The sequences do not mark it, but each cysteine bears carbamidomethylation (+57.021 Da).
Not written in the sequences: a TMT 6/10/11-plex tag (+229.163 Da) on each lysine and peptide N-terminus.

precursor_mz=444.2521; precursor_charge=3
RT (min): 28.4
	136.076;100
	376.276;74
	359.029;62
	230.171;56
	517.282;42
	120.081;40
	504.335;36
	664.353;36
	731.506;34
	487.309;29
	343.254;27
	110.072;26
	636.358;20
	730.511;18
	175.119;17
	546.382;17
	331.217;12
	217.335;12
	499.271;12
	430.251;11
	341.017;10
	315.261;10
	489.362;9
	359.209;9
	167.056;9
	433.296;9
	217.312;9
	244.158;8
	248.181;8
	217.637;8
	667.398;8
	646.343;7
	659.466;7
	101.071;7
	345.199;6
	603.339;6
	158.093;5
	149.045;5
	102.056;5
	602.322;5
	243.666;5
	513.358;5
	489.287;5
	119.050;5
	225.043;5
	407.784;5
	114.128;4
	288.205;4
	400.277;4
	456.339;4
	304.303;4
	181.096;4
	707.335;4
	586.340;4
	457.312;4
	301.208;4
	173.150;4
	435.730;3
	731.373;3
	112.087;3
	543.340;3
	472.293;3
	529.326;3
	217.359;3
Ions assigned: 101.07 immonium Q | 102.06 immonium E | 120.08 immonium F | 136.08 immonium Y | 230.17 tag ion | 244.16 y2-NH3++ | 301.21 b1 | 376.28 y1 | 430.25 b2 | 487.31 y2-NH3 | 489.29 a3 | 499.27 b3-H2O | 504.34 y2 | 517.28 b3 | 636.36 a4 | 646.34 b4-H2O | 664.35 b4 | 667.40 y3
ID: AESFYQK (prob. 0.99)
Calculated mass: 1329.7334 Da
Precursor mass error: +0.8 ppm
Intensity explained: 54%
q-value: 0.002
Neutral mass: 1329.734 Da

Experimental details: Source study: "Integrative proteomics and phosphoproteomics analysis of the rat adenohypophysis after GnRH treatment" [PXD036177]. Sampled organism(s): Rattus norvegicus. The digesting enzyme was trypsin. The fragmentation method was HCD, and the measurements were made on Q Exactive HF.